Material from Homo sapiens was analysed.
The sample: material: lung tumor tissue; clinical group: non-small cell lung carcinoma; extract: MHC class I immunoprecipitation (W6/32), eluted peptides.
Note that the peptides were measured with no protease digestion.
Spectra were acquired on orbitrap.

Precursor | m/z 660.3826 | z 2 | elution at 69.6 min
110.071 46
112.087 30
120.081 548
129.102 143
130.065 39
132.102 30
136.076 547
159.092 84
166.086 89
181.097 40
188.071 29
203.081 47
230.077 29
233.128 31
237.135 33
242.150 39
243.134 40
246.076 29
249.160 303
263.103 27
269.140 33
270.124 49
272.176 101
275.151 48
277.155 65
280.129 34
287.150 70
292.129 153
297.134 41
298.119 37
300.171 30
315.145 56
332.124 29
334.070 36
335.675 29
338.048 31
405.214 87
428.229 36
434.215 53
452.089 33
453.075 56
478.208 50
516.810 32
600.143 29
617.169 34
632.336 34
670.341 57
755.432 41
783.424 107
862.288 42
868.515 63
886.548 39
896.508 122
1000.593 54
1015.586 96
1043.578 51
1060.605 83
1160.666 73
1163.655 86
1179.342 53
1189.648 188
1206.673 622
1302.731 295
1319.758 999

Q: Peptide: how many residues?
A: It has 10 residues.

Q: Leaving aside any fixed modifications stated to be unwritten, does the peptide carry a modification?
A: No, none.

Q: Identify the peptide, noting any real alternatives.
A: RYNPRILFQL
ID confidence: confident, 99%
Next best: none

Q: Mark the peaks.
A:
1319.758  prec+
120.081  immonium F
136.076  immonium Y
896.508  b7-NH3+
783.424  b6-NH3+
1163.655  y9+
1060.605  b8+
670.341  b5-NH3+
1000.593  y8+
434.215  b3+
1043.578  b8-NH3+
243.134  y2-NH3+
242.150  y2-H2O+
886.548  y7+
132.102  y1+
112.087  immonium R-NH3
335.675  b5-NH3++

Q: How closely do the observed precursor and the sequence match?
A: Theoretical m/z 660.3828; mass error -0.3 ppm.

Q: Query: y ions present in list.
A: y1, y7, y8 and y9.

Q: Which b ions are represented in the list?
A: b3 and b8.